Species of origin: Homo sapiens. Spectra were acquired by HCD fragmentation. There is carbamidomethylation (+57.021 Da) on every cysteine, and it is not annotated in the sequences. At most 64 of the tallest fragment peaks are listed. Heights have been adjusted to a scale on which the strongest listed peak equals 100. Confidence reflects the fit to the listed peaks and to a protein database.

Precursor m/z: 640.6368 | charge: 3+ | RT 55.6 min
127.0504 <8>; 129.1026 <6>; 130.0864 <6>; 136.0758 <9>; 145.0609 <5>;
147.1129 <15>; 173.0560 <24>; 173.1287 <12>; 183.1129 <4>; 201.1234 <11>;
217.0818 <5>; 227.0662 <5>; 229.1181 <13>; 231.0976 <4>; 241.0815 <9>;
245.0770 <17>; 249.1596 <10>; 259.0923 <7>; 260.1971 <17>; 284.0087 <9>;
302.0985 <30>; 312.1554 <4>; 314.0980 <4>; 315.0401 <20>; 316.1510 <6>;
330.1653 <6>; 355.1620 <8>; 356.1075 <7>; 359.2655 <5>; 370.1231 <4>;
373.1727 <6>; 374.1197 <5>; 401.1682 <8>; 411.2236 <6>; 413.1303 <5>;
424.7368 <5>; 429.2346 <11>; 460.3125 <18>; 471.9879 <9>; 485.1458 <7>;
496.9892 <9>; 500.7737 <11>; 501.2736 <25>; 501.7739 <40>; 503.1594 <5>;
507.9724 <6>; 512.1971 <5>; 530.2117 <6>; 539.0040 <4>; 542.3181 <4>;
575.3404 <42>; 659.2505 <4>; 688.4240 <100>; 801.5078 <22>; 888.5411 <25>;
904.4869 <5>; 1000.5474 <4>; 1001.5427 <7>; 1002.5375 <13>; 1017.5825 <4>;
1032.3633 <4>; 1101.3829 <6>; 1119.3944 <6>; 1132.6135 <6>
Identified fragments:
mz,ion
147.11,y1
260.20,y2
359.27,y3
460.31,y4
575.34,y5
688.42,y6
801.51,y7
888.54,y8
1017.58,y9
1132.61,y10
173.06,b2
302.10,b3
401.17,b4
530.21,b5
659.25,b6
1032.36,b9
1119.39,b10
129.10,y1-H2O
130.09,y1-NH3
512.20,b5-H2O
1101.38,b10-H2O
145.06,a2
373.17,a4
173.13,int. SI-CO
183.11,int. SI-H2O
201.12,int. SI
217.08,int. ES
227.07,int. DE-H2O
229.12,int. EV
231.10,int. EE-CO
241.08,int. EE-H2O
245.08,int. DE
259.09,int. EE
312.16,int. ESI-H2O
316.15,int. DTV
330.17,int. ESI
356.11,int. EED-H2O
374.12,int. EED
429.23,int. SILD
503.16,int. EEED
Proposed peptide: GDEVEEEDESILDTVIK
Confidence in the match: 0.99
Modifications: none; Formula: C80H130N18O36; Monoisotopic mass: 1918.8895 Da; Intensity explained: 69%; Source protein: Complexin-1 (CPLX1, O14810); Residues: 106-122; Observed mass: 1918.889 Da